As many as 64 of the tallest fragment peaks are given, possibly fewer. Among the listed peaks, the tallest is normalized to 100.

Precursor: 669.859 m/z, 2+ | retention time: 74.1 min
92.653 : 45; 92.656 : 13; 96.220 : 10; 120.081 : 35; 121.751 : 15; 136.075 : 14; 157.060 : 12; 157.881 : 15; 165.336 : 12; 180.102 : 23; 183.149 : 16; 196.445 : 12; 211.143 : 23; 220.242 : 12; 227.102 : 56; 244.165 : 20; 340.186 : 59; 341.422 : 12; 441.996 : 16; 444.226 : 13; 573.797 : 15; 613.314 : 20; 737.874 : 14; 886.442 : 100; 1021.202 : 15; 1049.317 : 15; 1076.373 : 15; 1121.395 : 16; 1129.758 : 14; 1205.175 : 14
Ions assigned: 244.165 -> y2 +PK, 886.442 -> y8, 613.314 -> y11++ +PEL, 211.143 -> b2 +LP, 340.186 -> b3 +E, 183.149 -> a2
Assignment: LPELPLNSAC(+57.02)PK (90%)
Mods: carbamidomethylation on C10; Matched intensity: 36%; Bond coverage: 5 of 11; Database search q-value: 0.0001; From protein: Ubiquitin-like modifier-activating enzyme ATG7 (ATG7, A0A671VWB8); Organism: Sparus aurata; Order taken from the database: P5-C10, P11-K12

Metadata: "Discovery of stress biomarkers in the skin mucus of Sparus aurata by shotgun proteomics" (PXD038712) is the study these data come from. The specimen is from Sparus aurata. Sample details: material: skin mucus; treatment: hypoxia. The proteins underwent trypsin digestion. Instrument of acquisition: Q Exactive.